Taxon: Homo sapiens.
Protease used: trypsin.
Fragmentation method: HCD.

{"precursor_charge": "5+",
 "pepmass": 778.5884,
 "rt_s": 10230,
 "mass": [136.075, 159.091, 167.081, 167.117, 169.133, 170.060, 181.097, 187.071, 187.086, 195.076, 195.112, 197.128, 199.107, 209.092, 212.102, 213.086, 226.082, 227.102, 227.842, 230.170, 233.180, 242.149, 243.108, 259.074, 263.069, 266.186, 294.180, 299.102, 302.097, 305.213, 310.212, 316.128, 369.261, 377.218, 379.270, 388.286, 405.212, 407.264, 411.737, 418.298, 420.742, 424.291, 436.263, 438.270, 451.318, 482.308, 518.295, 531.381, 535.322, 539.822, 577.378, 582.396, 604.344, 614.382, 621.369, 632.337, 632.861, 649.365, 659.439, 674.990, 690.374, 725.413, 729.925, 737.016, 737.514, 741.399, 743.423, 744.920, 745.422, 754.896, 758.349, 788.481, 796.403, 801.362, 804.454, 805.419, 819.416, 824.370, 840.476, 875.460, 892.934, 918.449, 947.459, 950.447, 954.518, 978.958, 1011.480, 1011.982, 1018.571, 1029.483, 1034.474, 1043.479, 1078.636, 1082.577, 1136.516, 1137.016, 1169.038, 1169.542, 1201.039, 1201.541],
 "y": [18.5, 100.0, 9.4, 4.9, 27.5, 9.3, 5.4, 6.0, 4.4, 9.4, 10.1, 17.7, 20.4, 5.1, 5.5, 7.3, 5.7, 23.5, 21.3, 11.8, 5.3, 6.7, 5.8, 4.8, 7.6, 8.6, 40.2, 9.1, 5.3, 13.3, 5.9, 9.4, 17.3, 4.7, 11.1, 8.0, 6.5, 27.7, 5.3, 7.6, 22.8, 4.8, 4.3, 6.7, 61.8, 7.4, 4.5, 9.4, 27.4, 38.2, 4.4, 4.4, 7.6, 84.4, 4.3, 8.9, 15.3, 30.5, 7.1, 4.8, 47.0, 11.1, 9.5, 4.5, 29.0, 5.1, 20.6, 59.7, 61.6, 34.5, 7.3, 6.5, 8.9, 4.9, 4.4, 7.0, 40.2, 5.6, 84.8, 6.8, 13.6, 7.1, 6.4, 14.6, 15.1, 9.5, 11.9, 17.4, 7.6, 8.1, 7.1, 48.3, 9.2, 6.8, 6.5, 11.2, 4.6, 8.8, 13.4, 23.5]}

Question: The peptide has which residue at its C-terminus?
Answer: K, lysine.

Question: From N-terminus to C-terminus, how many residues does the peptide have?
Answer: Length: 24 residues.

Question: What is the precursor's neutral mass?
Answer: Take the m/z, subtract 1.00728, multiply what remains by 5, and you get 3887.906 Da.

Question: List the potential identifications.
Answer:
1) (+304.21)-K(+304.21)PEDWDEEM(+15.99)DGEWEPPVIQNPEYK(+304.21) | firm, 99%

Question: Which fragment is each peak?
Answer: 136.075 (Imm-Y), 159.091 (Imm-W), 167.117 (int. PP-CO), 169.133 (int. PV-CO), 187.071 (int. GE), 195.112 (int. PP), 197.128 (int. PV), 199.107 (int. PE-CO), 209.092 (int. PE-H2O), 212.102 (int. NP), 227.102 (int. PE), 242.149 (int. IQ), 243.108 (int. QN), 263.069 (int. M(+15.99)D), 294.180 (int. PPV), 302.097 (int. DGE), 305.213 (tag ion), 310.212 (int. PVI), 316.128 (int. EW), 369.261 (b1++), 407.264 (int. PPVI), 411.737 (y4-H2O++), 420.742 (y4++), 438.270 (int. PVIQ), 451.318 (y1), 482.308 (b3++), 535.322 (int. PPVIQ), 539.822 (b4++), 614.382 (y2), 632.861 (b5++), 649.365 (int. PPVIQN), 690.374 (b6++), 725.413 (y3-H2O), 737.514 (b1), 743.423 (y3), 744.920 (y10++), 745.422 (y10++ isotope), 754.896 (b7++), 819.416 (b8++), 840.476 (y4), 892.934 (b9++), 950.447 (b10++), 954.518 (y5), 978.958 (b11++), 1034.474 (b12-H2O++), 1043.479 (b12++), 1078.636 (b4), 1082.577 (y6), 1136.516 (b13++), 1137.016 (b13++ isotope), 1201.039 (b14++), 1201.541 (b14++ isotope)

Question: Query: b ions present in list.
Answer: b1, b3, b4, b5, b6, b7, b8, b9, b10, b11, b12, b13 and b14.

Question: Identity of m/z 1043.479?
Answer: m/z 1043.479: b12++, the first 12 residues (KPEDWDEEMDGE), charge 2+.

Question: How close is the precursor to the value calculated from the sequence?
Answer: Error in ppm: +0.9 (calculated m/z 778.5877).